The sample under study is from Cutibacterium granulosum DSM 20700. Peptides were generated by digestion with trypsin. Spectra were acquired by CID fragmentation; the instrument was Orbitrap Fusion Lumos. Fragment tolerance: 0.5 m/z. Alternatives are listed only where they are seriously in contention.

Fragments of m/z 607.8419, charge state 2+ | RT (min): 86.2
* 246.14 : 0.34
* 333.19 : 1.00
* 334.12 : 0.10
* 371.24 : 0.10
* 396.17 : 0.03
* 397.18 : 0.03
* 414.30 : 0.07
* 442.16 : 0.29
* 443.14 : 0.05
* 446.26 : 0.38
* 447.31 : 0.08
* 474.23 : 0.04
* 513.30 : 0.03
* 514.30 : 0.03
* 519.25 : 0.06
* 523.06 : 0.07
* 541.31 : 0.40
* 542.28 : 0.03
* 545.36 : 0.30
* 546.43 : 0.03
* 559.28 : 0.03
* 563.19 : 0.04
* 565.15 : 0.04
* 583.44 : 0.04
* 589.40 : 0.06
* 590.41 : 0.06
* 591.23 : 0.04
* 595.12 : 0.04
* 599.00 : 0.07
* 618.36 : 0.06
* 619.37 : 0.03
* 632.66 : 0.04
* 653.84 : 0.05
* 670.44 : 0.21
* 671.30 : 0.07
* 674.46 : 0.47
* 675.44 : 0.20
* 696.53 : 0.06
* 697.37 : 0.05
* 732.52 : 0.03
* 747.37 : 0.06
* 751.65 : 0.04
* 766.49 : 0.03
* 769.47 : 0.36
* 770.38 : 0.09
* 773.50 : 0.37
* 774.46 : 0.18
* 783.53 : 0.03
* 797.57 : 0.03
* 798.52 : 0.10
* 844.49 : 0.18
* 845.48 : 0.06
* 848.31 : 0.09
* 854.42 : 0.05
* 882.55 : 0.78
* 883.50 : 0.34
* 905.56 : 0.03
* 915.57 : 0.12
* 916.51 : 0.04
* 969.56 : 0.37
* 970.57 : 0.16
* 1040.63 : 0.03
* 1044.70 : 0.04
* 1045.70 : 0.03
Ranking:
1) GIEAAVEVISAR, 99%
PTMs: none
Precursor error: +2.1 ppm
Backbone bonds with an ion: 10 of 11
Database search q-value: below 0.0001
From protein: Chaperonin GroEL (groEL, A0A9X5LSW1)
Order taken from the database: G1-I2
Peaks accounted for: 246.14 -> y2, 333.19 -> y3, 371.24 -> b4, 414.30 -> a5, 442.16 -> b5, 443.14 -> b5 M+1, 446.26 -> y4, 447.31 -> y4 M+1, 513.30 -> a6, 541.31 -> b6, 542.28 -> b6 M+1, 545.36 -> y5, 546.43 -> y5 M+1, 599.00 -> precursor-H2O(2+), 670.44 -> b7, 671.30 -> b7 M+1, 674.46 -> y6, 675.44 -> y6 M+1, 769.47 -> b8, 770.38 -> b8 M+1, 773.50 -> y7, 774.46 -> y7 M+1, 844.49 -> y8, 845.48 -> y8 M+1, 882.55 -> b9, 883.50 -> b9 M+1, 915.57 -> y9, 916.51 -> y9 M+1, 969.56 -> b10, 970.57 -> b10 M+1, 1040.63 -> b11, 1044.70 -> y10, 1045.70 -> y10 M+1